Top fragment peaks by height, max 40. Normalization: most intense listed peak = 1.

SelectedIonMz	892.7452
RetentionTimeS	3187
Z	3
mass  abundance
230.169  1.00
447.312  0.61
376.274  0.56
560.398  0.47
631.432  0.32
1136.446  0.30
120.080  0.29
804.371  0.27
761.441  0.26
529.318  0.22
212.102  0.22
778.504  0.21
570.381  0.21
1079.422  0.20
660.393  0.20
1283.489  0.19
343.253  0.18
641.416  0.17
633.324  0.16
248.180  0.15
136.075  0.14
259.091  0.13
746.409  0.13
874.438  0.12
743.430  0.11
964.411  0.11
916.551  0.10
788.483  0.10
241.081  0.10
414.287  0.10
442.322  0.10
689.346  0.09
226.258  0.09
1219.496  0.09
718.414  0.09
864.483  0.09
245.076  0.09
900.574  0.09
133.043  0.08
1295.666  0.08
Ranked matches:
1. [TMT6plex]-LADC[Carbamidomethyl]DC[Carbamidomethyl]DGM[Oxidation]LDEEEFALAK[TMT6plex] | near certain, 99%
Modifications: a TMT 6/10/11-plex tag on the N-terminus, carbamidomethylation on C4, carbamidomethylation on C6, oxidation on M9 and a TMT 6/10/11-plex tag on K19
Mass error: -1.2 ppm
Intensity explained: 68%
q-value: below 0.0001
Source protein: EH domain-containing protein 4 (EHD4, Q9H223)
Taxon: Homo sapiens
Measured neutral mass: 2675.214 Da
Order not fixed by the main ion series: L10-E14
Fragment assignments: 120.080 is imm(F); 133.043 is imm(C(cam)); 230.169 is tag ion; 241.081 is int(EE-H2O); 245.076 is int(DE); 259.091 is int(EE); 343.253 is b1; 376.274 is y1; 414.287 is b2; 447.312 is y2; 529.318 is b3; 560.398 is y3; 631.432 is y4; 689.346 is b4; 778.504 is y5; 804.371 is b5; 964.411 is b6; 1079.422 is b7; 1136.446 is b8; 1219.496 is b9-CH4SO; 1283.489 is b9

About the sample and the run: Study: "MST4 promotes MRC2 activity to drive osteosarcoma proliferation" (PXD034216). Sample from Homo sapiens. Sample details: strain: SaOS-2; material: osteosarcoma cells; tmt mix: MST4 overexpression and empty vector control, three replicates each. The digest was prepared with trypsin. Instrument: Orbitrap Fusion; fragmentation: HCD.